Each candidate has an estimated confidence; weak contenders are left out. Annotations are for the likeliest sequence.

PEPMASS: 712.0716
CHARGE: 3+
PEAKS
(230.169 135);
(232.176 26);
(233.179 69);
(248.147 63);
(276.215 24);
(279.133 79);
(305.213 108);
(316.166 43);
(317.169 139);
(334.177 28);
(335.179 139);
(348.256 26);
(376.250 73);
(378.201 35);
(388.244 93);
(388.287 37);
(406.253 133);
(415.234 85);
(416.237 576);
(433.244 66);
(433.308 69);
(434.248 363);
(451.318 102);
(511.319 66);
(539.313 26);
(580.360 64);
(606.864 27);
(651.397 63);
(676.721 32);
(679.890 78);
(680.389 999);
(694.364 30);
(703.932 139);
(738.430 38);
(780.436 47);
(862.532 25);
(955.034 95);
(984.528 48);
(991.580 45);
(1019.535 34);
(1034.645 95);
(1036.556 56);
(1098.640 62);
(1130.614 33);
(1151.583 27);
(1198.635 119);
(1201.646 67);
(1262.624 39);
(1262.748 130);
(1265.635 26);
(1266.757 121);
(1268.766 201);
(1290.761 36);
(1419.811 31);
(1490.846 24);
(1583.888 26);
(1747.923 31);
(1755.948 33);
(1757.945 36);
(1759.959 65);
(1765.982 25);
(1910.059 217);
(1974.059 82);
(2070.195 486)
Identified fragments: [(305.213, "whole tag"), (433.308, "y1-H2O"), (451.318, "y1"), (580.360, "y2"), (651.397, "y3"), (780.436, "y4"), (1019.535, "y6-NH3"), (1034.645, "b4-CH4SO"), (1036.556, "y6"), (1098.640, "b4"), (1151.583, "y7"), (1290.761, "b6-CH4SO"), (1419.811, "b7-CH4SO"), (1490.846, "b8-CH4SO"), (1583.888, "y8")]
Sequence: [+304.2071]-M[+15.9949]VK[+304.2071]DQQEAEK[+304.2071] (prob. 90%)
Modifications: a TMTpro tag on the N-terminus, oxidation on M1, a TMTpro tag on K3 and a TMTpro tag on K10; Chemical formula: C73[13C]21H159N17[15N]6O29S; Theoretical neutral mass: 2133.1921 Da; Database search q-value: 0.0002; Protein match: Cytoplasmic dynein 1 heavy chain 1 (Dync1h1, Q9JHU4); Location: 3241-3250; Species: Mus musculus; Stretches of unproven order: M1-V2

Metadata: The specimen is from Mus musculus. The sample was digested using trypsin. These spectra were measured on Orbitrap Fusion Lumos.